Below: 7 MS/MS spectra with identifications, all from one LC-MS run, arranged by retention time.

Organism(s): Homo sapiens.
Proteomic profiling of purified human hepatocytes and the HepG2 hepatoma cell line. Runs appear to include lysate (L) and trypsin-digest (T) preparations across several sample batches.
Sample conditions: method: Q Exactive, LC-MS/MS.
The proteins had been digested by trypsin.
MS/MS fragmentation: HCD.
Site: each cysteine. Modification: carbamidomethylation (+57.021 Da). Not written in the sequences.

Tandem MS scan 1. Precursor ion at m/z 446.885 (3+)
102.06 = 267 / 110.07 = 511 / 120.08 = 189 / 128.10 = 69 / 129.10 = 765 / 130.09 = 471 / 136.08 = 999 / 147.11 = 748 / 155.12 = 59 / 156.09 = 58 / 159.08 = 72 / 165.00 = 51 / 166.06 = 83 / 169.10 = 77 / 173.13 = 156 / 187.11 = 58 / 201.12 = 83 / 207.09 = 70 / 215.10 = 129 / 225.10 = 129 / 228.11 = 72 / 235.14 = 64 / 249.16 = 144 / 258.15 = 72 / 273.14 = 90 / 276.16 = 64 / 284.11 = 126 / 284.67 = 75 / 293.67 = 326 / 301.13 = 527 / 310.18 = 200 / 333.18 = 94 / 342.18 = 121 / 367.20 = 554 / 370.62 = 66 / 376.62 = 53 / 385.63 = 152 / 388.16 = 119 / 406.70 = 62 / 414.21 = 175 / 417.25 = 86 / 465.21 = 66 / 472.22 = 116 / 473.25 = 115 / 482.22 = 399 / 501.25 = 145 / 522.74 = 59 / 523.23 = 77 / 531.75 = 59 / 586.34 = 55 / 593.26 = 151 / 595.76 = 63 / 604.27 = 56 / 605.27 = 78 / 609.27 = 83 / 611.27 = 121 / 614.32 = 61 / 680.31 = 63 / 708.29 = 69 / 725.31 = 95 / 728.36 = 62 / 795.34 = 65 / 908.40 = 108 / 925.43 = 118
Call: LYHSINEN[Deamidated]GYK 99%
Matched intensity: 72%
Backbone bonds with an ion: 9 of 10
Neutral mass: 1337.633 Da
Residues the ladder does not order: L1-Y2
Peak identities:
102.06 = 267 <immonium E> / 110.07 = 511 <immonium H> / 120.08 = 189 <?> / 128.10 = 69 <?> / 129.10 = 765 <y1-H2O> / 130.09 = 471 <y1-NH3> / 136.08 = 999 <immonium Y> / 147.11 = 748 <y1> / 155.12 = 59 <?> / 156.09 = 58 <?> / 159.08 = 72 <?> / 165.00 = 51 <?> / 166.06 = 83 <?> / 169.10 = 77 <?> / 173.13 = 156 <internal SI-CO> / 187.11 = 58 <?> / 201.12 = 83 <internal SI> / 207.09 = 70 <internal HS-H2O> / 215.10 = 129 <?> / 225.10 = 129 <internal HS> / 228.11 = 72 <?> / 235.14 = 64 <?> / 249.16 = 144 <a2> / 258.15 = 72 <?> / 273.14 = 90 <internal YH-CO> / 276.16 = 64 <?> / 284.11 = 126 <?> / 284.67 = 75 <?> / 293.67 = 326 <?> / 301.13 = 527 <internal YH> / 310.18 = 200 <y2> / 333.18 = 94 <?> / 342.18 = 121 <?> / 367.20 = 554 <y3> / 370.62 = 66 <?> / 376.62 = 53 <?> / 385.63 = 152 <?> / 388.16 = 119 <internal YHS> / 406.70 = 62 <?> / 414.21 = 175 <b3> / 417.25 = 86 <?> / 465.21 = 66 <?> / 472.22 = 116 <?> / 473.25 = 115 <a4> / 482.22 = 399 <y4> / 501.25 = 145 <b4> / 522.74 = 59 <y9-H2O 2+> / 523.23 = 77 <y9-NH3 2+> / 531.75 = 59 <y9 2+> / 586.34 = 55 <?> / 593.26 = 151 <y5-H2O> / 595.76 = 63 <?> / 604.27 = 56 <y10-H2O 2+> / 605.27 = 78 <?> / 609.27 = 83 <?> / 611.27 = 121 <y5> / 614.32 = 61 <b5> / 680.31 = 63 <?> / 708.29 = 69 <y6-NH3> / 725.31 = 95 <y6> / 728.36 = 62 <?> / 795.34 = 65 <?> / 908.40 = 108 <y8-NH3> / 925.43 = 118 <y8>

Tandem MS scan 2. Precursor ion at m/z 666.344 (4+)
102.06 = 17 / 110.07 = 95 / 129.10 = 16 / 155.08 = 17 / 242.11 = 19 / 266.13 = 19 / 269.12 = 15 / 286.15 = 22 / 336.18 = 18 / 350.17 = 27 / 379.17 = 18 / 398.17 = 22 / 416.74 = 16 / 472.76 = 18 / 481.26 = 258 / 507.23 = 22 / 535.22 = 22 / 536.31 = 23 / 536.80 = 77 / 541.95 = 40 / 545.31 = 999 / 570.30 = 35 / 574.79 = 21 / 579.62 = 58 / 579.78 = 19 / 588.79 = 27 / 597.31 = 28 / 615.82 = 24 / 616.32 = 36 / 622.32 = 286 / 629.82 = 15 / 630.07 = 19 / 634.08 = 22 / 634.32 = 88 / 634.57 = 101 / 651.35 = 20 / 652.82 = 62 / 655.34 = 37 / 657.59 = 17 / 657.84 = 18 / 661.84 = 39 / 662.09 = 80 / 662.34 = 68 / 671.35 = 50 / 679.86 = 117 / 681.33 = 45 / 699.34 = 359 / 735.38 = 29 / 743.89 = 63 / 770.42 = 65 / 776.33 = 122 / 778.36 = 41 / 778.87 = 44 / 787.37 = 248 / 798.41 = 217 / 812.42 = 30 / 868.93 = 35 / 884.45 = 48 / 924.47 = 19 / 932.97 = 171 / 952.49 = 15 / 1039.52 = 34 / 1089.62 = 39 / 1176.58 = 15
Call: ERGLGGEVPGSHQGPDPYRQLREK 90%
Matched intensity: 81%
Backbone bonds with an ion: 12 of 23
Neutral mass: 2661.347 Da
Residues the ladder does not order: G3-G6, P15-D16, P17-K24
Peak identities:
102.06 = 17 <a1> / 110.07 = 95 <immonium H> / 129.10 = 16 <y1-H2O> / 155.08 = 17 <internal PG> / 242.11 = 19 <internal PGS> / 266.13 = 19 <internal HQ> / 269.12 = 15 <b2-NH3> / 286.15 = 22 <b2> / 336.18 = 18 <?> / 350.17 = 27 <b7 2+> / 379.17 = 18 <internal PGSH> / 398.17 = 22 <internal QGPD> / 416.74 = 16 <?> / 472.76 = 18 <?> / 481.26 = 258 <?> / 507.23 = 22 <internal PGSHQ> / 535.22 = 22 <?> / 536.31 = 23 <y8-H2O 2+> / 536.80 = 77 <y8-NH3 2+> / 541.95 = 40 <y13 3+> / 545.31 = 999 <y8 2+> / 570.30 = 35 <b6> / 574.79 = 21 <?> / 579.62 = 58 <?> / 579.78 = 19 <b12-H2O 2+> / 588.79 = 27 <b12 2+> / 597.31 = 28 <?> / 615.82 = 24 <?> / 616.32 = 36 <?> / 622.32 = 286 <y16 3+> / 629.82 = 15 <?> / 630.07 = 19 <?> / 634.08 = 22 <y23 4+> / 634.32 = 88 <?> / 634.57 = 101 <?> / 651.35 = 20 <y10 2+> / 652.82 = 62 <b13 2+> / 655.34 = 37 <y17 3+> / 657.59 = 17 <?> / 657.84 = 18 <?> / 661.84 = 39 <precursor-H2O 4+> / 662.09 = 80 <precursor-NH3 4+> / 662.34 = 68 <precursor-NH3 4+ iso1> / 671.35 = 50 <y11-NH3 2+> / 679.86 = 117 <y11 2+> / 681.33 = 45 <b14 2+> / 699.34 = 359 <b7> / 735.38 = 29 <y12-NH3 2+> / 743.89 = 63 <y12 2+> / 770.42 = 65 <a8> / 776.33 = 122 <?> / 778.36 = 41 <b16-H2O 2+> / 778.87 = 44 <b16-NH3 2+> / 787.37 = 248 <b16 2+> / 798.41 = 217 <b8> / 812.42 = 30 <y13 2+> / 868.93 = 35 <?> / 884.45 = 48 <y15 2+> / 924.47 = 19 <y16-NH3 2+> / 932.97 = 171 <y16 2+> / 952.49 = 15 <b10> / 1039.52 = 34 <b11> / 1089.62 = 39 <y8> / 1176.58 = 15 <b12>

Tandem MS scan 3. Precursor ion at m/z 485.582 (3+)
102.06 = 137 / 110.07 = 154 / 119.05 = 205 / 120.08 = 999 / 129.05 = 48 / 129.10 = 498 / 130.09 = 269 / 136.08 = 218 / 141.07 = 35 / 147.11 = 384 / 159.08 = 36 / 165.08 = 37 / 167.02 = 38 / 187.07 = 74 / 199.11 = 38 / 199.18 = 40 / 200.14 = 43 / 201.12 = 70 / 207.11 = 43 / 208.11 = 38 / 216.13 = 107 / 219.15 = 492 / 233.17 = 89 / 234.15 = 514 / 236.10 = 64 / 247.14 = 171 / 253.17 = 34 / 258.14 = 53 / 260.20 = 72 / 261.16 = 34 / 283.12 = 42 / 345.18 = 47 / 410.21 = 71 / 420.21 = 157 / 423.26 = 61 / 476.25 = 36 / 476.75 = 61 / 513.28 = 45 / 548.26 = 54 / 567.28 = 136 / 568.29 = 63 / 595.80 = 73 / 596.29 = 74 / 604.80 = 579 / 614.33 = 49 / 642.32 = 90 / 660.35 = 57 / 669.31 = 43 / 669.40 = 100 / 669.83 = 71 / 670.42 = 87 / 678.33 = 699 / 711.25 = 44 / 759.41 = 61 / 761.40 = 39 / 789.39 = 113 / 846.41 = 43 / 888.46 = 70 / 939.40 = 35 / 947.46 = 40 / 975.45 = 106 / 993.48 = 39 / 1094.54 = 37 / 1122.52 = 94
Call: VFIRGGEEFGESK 99%
Matched intensity: 69%
Backbone bonds with an ion: 9 of 12
Neutral mass: 1453.724 Da
Residues the ladder does not order: G5-E7, G10-E11
Peak identities:
102.06 = 137 <immonium E> / 110.07 = 154 <?> / 119.05 = 205 <?> / 120.08 = 999 <immonium F> / 129.05 = 48 <?> / 129.10 = 498 <y1-H2O> / 130.09 = 269 <y1-NH3> / 136.08 = 218 <?> / 141.07 = 35 <?> / 147.11 = 384 <y1> / 159.08 = 36 <internal GE-CO> / 165.08 = 37 <?> / 167.02 = 38 <?> / 187.07 = 74 <internal GE> / 199.11 = 38 <?> / 199.18 = 40 <?> / 200.14 = 43 <?> / 201.12 = 70 <?> / 207.11 = 43 <?> / 208.11 = 38 <?> / 216.13 = 107 <y2-H2O> / 219.15 = 492 <a2> / 233.17 = 89 <internal FI-CO> / 234.15 = 514 <y2> / 236.10 = 64 <?> / 247.14 = 171 <b2> / 253.17 = 34 <?> / 258.14 = 53 <?> / 260.20 = 72 <?> / 261.16 = 34 <internal FI> / 283.12 = 42 <?> / 345.18 = 47 <y3-H2O> / 410.21 = 71 <?> / 420.21 = 157 <y4> / 423.26 = 61 <?> / 476.25 = 36 <?> / 476.75 = 61 <?> / 513.28 = 45 <?> / 548.26 = 54 <y10 2+> / 567.28 = 136 <y5> / 568.29 = 63 <?> / 595.80 = 73 <y11-H2O 2+> / 596.29 = 74 <y11-NH3 2+> / 604.80 = 579 <y11 2+> / 614.33 = 49 <?> / 642.32 = 90 <?> / 660.35 = 57 <?> / 669.31 = 43 <?> / 669.40 = 100 <?> / 669.83 = 71 <?> / 670.42 = 87 <?> / 678.33 = 699 <y12 2+> / 711.25 = 44 <?> / 759.41 = 61 <b7> / 761.40 = 39 <?> / 789.39 = 113 <?> / 846.41 = 43 <?> / 888.46 = 70 <b8> / 939.40 = 35 <y9> / 947.46 = 40 <?> / 975.45 = 106 <?> / 993.48 = 39 <?> / 1094.54 = 37 <?> / 1122.52 = 94 <?>

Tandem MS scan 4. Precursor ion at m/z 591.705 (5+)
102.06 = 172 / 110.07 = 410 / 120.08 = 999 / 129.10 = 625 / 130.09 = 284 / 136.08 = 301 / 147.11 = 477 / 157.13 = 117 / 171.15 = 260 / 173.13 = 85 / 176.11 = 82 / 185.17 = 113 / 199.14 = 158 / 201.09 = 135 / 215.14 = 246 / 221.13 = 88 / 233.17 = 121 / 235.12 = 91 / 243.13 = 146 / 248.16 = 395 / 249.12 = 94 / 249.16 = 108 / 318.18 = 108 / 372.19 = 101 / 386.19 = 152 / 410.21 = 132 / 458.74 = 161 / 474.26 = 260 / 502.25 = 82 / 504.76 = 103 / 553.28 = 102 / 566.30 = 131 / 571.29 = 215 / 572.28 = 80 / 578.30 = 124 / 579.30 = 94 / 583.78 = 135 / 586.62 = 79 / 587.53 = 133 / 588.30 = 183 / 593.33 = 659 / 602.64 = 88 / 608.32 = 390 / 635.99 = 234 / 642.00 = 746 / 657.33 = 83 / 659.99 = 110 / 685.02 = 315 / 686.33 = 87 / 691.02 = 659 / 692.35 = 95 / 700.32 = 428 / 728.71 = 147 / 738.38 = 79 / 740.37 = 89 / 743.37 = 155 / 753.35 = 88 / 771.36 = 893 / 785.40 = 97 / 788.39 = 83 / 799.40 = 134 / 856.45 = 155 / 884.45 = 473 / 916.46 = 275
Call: ERVGEEALFTSGRPLTAHSPHAHPETK 99%
Matched intensity: 67%
Backbone bonds with an ion: 12 of 26
Neutral mass: 2953.489 Da
Residues the ladder does not order: E1-E5, S11-H18, H21-H23, P24-E25
Peak identities:
102.06 = 172 <a1> / 110.07 = 410 <immonium H> / 120.08 = 999 <immonium F> / 129.10 = 625 <y1-H2O> / 130.09 = 284 <y1-NH3> / 136.08 = 301 <?> / 147.11 = 477 <y1> / 157.13 = 117 <?> / 171.15 = 260 <?> / 173.13 = 85 <?> / 176.11 = 82 <?> / 185.17 = 113 <?> / 199.14 = 158 <?> / 201.09 = 135 <internal EA> / 215.14 = 246 <internal LT> / 221.13 = 88 <internal FT-CO> / 233.17 = 121 <?> / 235.12 = 91 <internal PH> / 243.13 = 146 <?> / 248.16 = 395 <y2> / 249.12 = 94 <internal FT> / 249.16 = 108 <?> / 318.18 = 108 <?> / 372.19 = 101 <?> / 386.19 = 152 <b7 2+> / 410.21 = 132 <y7 2+> / 458.74 = 161 <y8 2+> / 474.26 = 260 <y4> / 502.25 = 82 <y9 2+> / 504.76 = 103 <?> / 553.28 = 102 <b5-H2O> / 566.30 = 131 <?> / 571.29 = 215 <b5> / 572.28 = 80 <?> / 578.30 = 124 <?> / 579.30 = 94 <?> / 583.78 = 135 <?> / 586.62 = 79 <?> / 587.53 = 133 <?> / 588.30 = 183 <precursor-NH3 5+> / 593.33 = 659 <?> / 602.64 = 88 <?> / 608.32 = 390 <y17 3+> / 635.99 = 234 <?> / 642.00 = 746 <y18 3+> / 657.33 = 83 <?> / 659.99 = 110 <?> / 685.02 = 315 <?> / 686.33 = 87 <?> / 691.02 = 659 <y19 3+> / 692.35 = 95 <?> / 700.32 = 428 <b6> / 728.71 = 147 <y20 3+> / 738.38 = 79 <?> / 740.37 = 89 <?> / 743.37 = 155 <a7> / 753.35 = 88 <b7-H2O> / 771.36 = 893 <b7> / 785.40 = 97 <?> / 788.39 = 83 <?> / 799.40 = 134 <?> / 856.45 = 155 <a8> / 884.45 = 473 <b8> / 916.46 = 275 <y8>

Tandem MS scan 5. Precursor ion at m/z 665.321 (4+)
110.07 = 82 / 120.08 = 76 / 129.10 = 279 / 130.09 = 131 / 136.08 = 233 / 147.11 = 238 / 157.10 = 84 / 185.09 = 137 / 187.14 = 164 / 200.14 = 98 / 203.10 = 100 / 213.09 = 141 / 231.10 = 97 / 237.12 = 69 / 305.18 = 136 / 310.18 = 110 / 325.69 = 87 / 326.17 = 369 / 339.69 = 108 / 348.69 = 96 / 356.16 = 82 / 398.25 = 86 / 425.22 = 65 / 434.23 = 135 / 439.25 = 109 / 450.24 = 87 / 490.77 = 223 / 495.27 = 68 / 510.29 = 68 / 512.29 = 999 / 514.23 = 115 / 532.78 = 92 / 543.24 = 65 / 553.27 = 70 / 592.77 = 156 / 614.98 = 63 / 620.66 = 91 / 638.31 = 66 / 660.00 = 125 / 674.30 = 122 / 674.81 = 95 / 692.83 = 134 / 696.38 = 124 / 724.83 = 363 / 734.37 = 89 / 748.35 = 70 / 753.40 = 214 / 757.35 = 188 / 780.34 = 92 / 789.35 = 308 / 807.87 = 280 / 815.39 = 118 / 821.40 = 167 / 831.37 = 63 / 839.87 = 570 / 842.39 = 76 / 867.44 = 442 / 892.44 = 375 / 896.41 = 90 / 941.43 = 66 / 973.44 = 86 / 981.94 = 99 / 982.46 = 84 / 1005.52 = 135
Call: ARVANPSGNLTETYVQDRGDGM[Oxidation]YK 99%
Matched intensity: 73%
Backbone bonds with an ion: 16 of 23
Neutral mass: 2657.255 Da
Residues the ladder does not order: A1-A4, Q16-D17, R18-D20, G21-M22
Peak identities:
110.07 = 82 <?> / 120.08 = 76 <?> / 129.10 = 279 <y1-H2O> / 130.09 = 131 <y1-NH3> / 136.08 = 233 <immonium Y> / 147.11 = 238 <y1> / 157.10 = 84 <internal PS-CO> / 185.09 = 137 <internal PS> / 187.14 = 164 <?> / 200.14 = 98 <?> / 203.10 = 100 <internal TE-CO> / 213.09 = 141 <internal TE-H2O> / 231.10 = 97 <internal TE> / 237.12 = 69 <?> / 305.18 = 136 <b6 2+> / 310.18 = 110 <y2> / 325.69 = 87 <?> / 326.17 = 369 <?> / 339.69 = 108 <b7-H2O 2+> / 348.69 = 96 <b7 2+> / 356.16 = 82 <internal NPSG> / 398.25 = 86 <b4> / 425.22 = 65 <b9-H2O 2+> / 434.23 = 135 <b9 2+> / 439.25 = 109 <?> / 450.24 = 87 <y4-CH4SO> / 490.77 = 223 <b10 2+> / 495.27 = 68 <b5-NH3> / 510.29 = 68 <?> / 512.29 = 999 <b5> / 514.23 = 115 <y4> / 532.78 = 92 <b11-NH3 2+> / 543.24 = 65 <y9 2+> / 553.27 = 70 <?> / 592.77 = 156 <y10 2+> / 614.98 = 63 <?> / 620.66 = 91 <?> / 638.31 = 66 <?> / 660.00 = 125 <?> / 674.30 = 122 <y11 2+> / 674.81 = 95 <?> / 692.83 = 134 <y12-CH4SO 2+> / 696.38 = 124 <b7> / 724.83 = 363 <y12 2+> / 734.37 = 89 <?> / 748.35 = 70 <?> / 753.40 = 214 <b8> / 757.35 = 188 <y13-CH4SO 2+> / 780.34 = 92 <y13-H2O 2+> / 789.35 = 308 <y13 2+> / 807.87 = 280 <y14-CH4SO 2+> / 815.39 = 118 <?> / 821.40 = 167 <?> / 831.37 = 63 <y14-NH3 2+> / 839.87 = 570 <y14 2+> / 842.39 = 76 <y7> / 867.44 = 442 <b9> / 892.44 = 375 <?> / 896.41 = 90 <y15 2+> / 941.43 = 66 <?> / 973.44 = 86 <y17-NH3 2+> / 981.94 = 99 <y17 2+> / 982.46 = 84 <?> / 1005.52 = 135 <?>

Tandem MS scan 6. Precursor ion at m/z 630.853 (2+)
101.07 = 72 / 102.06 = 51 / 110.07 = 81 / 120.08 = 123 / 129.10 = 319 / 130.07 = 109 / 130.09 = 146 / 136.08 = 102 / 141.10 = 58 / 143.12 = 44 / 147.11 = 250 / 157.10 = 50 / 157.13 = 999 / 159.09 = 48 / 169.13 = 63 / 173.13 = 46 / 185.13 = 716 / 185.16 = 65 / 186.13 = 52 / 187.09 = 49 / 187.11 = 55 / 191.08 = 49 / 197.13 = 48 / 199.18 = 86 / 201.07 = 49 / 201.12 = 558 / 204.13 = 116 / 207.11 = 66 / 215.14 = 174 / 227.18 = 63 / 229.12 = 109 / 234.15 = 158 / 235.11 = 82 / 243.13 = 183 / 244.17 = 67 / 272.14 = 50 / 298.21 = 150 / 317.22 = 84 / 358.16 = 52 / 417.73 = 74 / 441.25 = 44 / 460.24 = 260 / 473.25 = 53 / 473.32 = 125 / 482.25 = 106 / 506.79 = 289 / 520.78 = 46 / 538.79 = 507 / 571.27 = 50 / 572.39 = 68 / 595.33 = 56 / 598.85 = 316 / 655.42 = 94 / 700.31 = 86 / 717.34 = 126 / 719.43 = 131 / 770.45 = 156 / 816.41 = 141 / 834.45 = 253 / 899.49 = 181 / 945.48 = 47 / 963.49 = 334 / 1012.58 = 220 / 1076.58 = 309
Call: AILEDM[Oxidation]VRLGK 99%
Matched intensity: 71%
Backbone bonds with an ion: 10 of 10
Neutral mass: 1259.691 Da
Residues the ladder does not order: none
Peak identities:
101.07 = 72 <?> / 102.06 = 51 <immonium E> / 110.07 = 81 <?> / 120.08 = 123 <?> / 129.10 = 319 <y1-H2O> / 130.07 = 109 <?> / 130.09 = 146 <y1-NH3> / 136.08 = 102 <?> / 141.10 = 58 <?> / 143.12 = 44 <?> / 147.11 = 250 <y1> / 157.10 = 50 <?> / 157.13 = 999 <a2> / 159.09 = 48 <?> / 169.13 = 63 <?> / 173.13 = 46 <?> / 185.13 = 716 <b2> / 185.16 = 65 <?> / 186.13 = 52 <b2 iso1> / 187.09 = 49 <?> / 187.11 = 55 <y2-NH3> / 191.08 = 49 <?> / 197.13 = 48 <?> / 199.18 = 86 <internal IL-CO> / 201.07 = 49 <?> / 201.12 = 558 <?> / 204.13 = 116 <y2> / 207.11 = 66 <?> / 215.14 = 174 <internal LE-CO> / 227.18 = 63 <internal IL> / 229.12 = 109 <?> / 234.15 = 158 <?> / 235.11 = 82 <?> / 243.13 = 183 <internal LE> / 244.17 = 67 <?> / 272.14 = 50 <?> / 298.21 = 150 <b3> / 317.22 = 84 <y3> / 358.16 = 52 <internal LED> / 417.73 = 74 <y7 2+> / 441.25 = 44 <?> / 460.24 = 260 <?> / 473.25 = 53 <y8-H2O 2+> / 473.32 = 125 <y4> / 482.25 = 106 <y8 2+> / 506.79 = 289 <y9-CH4SO 2+> / 520.78 = 46 <b9-NH3 2+> / 538.79 = 507 <y9 2+> / 571.27 = 50 <?> / 572.39 = 68 <y5> / 595.33 = 56 <y10 2+> / 598.85 = 316 <precursor-CH4SO 2+> / 655.42 = 94 <y6-CH4SO> / 700.31 = 86 <?> / 717.34 = 126 <?> / 719.43 = 131 <y6> / 770.45 = 156 <y7-CH4SO> / 816.41 = 141 <?> / 834.45 = 253 <y7> / 899.49 = 181 <y8-CH4SO> / 945.48 = 47 <y8-H2O> / 963.49 = 334 <y8> / 1012.58 = 220 <y9-CH4SO> / 1076.58 = 309 <y9>

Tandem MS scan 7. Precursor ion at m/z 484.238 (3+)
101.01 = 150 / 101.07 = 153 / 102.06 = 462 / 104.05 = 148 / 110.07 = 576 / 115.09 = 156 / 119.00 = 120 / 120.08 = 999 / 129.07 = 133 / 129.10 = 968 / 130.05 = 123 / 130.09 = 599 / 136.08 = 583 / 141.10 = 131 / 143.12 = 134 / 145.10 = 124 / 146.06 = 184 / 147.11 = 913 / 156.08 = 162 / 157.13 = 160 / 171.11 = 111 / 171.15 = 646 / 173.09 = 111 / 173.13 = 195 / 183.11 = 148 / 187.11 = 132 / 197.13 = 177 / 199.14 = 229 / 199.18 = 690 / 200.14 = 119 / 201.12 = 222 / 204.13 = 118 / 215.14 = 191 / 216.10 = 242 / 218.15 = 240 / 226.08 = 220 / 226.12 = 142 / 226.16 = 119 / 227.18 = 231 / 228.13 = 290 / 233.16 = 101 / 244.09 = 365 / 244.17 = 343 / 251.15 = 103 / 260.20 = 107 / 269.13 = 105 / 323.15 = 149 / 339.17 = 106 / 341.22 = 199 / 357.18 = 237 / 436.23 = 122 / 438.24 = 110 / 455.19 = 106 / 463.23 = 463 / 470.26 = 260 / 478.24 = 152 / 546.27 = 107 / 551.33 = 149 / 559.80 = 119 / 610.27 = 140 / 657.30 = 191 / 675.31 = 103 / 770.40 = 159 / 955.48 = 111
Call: LINEIEEM[Oxidation]GGMAK 99%
Matched intensity: 40%
Backbone bonds with an ion: 7 of 12
Neutral mass: 1449.692 Da
Residues the ladder does not order: I5-E7, G9-M11
Peak identities:
101.01 = 150 <?> / 101.07 = 153 <?> / 102.06 = 462 <immonium E> / 104.05 = 148 <immonium M> / 110.07 = 576 <?> / 115.09 = 156 <?> / 119.00 = 120 <?> / 120.08 = 999 <?> / 129.07 = 133 <?> / 129.10 = 968 <y1-H2O> / 130.05 = 123 <?> / 130.09 = 599 <y1-NH3> / 136.08 = 583 <?> / 141.10 = 131 <?> / 143.12 = 134 <?> / 145.10 = 124 <?> / 146.06 = 184 <?> / 147.11 = 913 <y1> / 156.08 = 162 <?> / 157.13 = 160 <?> / 171.11 = 111 <?> / 171.15 = 646 <?> / 173.09 = 111 <?> / 173.13 = 195 <?> / 183.11 = 148 <?> / 187.11 = 132 <?> / 197.13 = 177 <?> / 199.14 = 229 <?> / 199.18 = 690 <a2> / 200.14 = 119 <y2-H2O> / 201.12 = 222 <y2-NH3> / 204.13 = 118 <?> / 215.14 = 191 <?> / 216.10 = 242 <?> / 218.15 = 240 <y2> / 226.08 = 220 <?> / 226.12 = 142 <?> / 226.16 = 119 <?> / 227.18 = 231 <b2> / 228.13 = 290 <?> / 233.16 = 101 <?> / 244.09 = 365 <?> / 244.17 = 343 <?> / 251.15 = 103 <?> / 260.20 = 107 <?> / 269.13 = 105 <?> / 323.15 = 149 <?> / 339.17 = 106 <internal INE-H2O> / 341.22 = 199 <b3> / 357.18 = 237 <internal INE> / 436.23 = 122 <?> / 438.24 = 110 <?> / 455.19 = 106 <?> / 463.23 = 463 <y5> / 470.26 = 260 <b4> / 478.24 = 152 <?> / 546.27 = 107 <y6-CH4SO> / 551.33 = 149 <?> / 559.80 = 119 <?> / 610.27 = 140 <y6> / 657.30 = 191 <?> / 675.31 = 103 <y7-CH4SO> / 770.40 = 159 <?> / 955.48 = 111 <?>